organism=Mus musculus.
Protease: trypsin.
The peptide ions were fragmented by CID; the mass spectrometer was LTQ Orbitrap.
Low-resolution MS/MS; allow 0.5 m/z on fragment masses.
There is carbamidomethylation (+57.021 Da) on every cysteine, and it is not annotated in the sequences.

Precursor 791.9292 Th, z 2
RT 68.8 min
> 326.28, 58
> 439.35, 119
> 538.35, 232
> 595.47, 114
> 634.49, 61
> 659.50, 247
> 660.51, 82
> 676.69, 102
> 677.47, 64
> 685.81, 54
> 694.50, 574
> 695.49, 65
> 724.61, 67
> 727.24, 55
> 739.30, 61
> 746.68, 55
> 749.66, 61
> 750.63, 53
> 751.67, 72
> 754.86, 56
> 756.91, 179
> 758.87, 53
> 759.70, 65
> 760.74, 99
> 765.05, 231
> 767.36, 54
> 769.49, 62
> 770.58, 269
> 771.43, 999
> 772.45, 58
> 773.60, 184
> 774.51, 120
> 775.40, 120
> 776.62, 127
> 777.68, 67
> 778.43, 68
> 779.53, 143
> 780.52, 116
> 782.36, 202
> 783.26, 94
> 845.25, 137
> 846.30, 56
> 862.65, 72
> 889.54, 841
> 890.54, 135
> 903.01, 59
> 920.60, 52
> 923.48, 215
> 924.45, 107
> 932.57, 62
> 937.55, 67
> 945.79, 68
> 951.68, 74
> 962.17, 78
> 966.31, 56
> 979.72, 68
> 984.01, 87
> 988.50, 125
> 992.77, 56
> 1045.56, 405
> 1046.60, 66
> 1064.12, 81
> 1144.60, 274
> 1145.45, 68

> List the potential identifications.
DPLLVGVPASENPFK, 99%

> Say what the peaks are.
634.49 y5, 889.54 y8, 988.50 y9, 1045.56 y10, 1144.60 y11, 326.28 b3, 439.35 b4, 538.35 b5, 595.47 b6, 694.50 b7, 862.65 b9, 775.40 y7-NH3, 773.60 b8-H2O, 695.49 b7 isotope, 890.54 y8 isotope, 1046.60 y10 isotope, 1145.45 y11 isotope